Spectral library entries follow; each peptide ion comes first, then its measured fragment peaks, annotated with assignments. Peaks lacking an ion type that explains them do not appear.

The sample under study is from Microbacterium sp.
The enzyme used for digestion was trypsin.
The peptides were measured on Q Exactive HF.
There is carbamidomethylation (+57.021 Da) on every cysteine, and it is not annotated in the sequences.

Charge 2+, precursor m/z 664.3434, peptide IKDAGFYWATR
101.108 2 immonium K
120.081 4 immonium F
136.076 4 immonium Y
175.119 10 y1
225.160 3 b2-NH3
242.186 9 b2
244.130 4 int KD
315.166 3 int KDA
330.180 4 y3-NH3
347.204 6 y3
357.213 7 b3
533.286 6 y4
696.344 11 y5
843.411 8 y6
900.436 26 y7
971.473 33 y8
1086.500 100 y9
1214.601 4 y10
Certainty: 99%

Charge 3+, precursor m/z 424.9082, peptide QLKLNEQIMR
101.071 32 a1
102.055 40 immonium E
104.053 14 immonium M
158.093 12 y1-NH3
175.119 68 y1
214.154 9 a2
224.139 13 b2-H2O
225.123 4 b2-NH3
245.133 2 int IM
289.133 14 y2-NH3
306.160 100 y2
352.233 3 b3-H2O
353.219 5 b3-NH3
419.244 70 y3
465.318 9 b4-H2O
466.303 22 b4-NH3
530.276 24 y4-NH3
547.301 34 y4
580.343 11 b5-NH3
658.336 4 y5-H2O
659.323 3 y5-NH3
676.346 11 y5
709.387 3 b6-NH3
726.412 9 b6
790.389 5 y6
903.466 9 y7
Certainty: 99%